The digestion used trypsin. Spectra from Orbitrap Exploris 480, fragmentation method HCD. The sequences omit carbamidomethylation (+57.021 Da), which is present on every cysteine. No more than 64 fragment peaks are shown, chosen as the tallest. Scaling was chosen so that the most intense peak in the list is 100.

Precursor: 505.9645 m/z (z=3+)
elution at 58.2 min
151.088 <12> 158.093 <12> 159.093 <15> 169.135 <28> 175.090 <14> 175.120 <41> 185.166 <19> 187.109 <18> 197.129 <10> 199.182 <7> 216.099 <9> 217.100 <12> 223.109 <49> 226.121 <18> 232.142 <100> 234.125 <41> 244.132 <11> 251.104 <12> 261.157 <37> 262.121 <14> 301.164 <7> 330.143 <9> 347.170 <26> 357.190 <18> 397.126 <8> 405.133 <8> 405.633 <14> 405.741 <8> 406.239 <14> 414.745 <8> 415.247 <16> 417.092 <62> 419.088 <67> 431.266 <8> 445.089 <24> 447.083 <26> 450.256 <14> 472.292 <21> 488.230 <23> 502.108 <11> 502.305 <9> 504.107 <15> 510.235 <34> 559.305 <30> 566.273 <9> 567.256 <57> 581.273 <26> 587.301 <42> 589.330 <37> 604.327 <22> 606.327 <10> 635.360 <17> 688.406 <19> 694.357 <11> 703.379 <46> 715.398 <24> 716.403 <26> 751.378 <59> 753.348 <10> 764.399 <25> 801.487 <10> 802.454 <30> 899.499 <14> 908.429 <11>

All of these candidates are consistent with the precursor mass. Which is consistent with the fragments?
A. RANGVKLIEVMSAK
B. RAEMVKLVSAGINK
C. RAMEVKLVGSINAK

Answer: B
Matched ions (b and y): 0 for A, 11 for B and 7 for C.

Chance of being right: 99%
Explained peaks: y2-17 = 244.132, y2 = 261.157, b3 = 357.190, b7-18^2 = 405.741, b7-17^2 = 406.239, b7^2 = 414.745, y4 = 431.266, b4 = 488.230, y5 = 502.305, a5 = 559.305, b5 = 587.301, y6 = 589.330, y7 = 688.406, b6 = 715.398, y8 = 801.487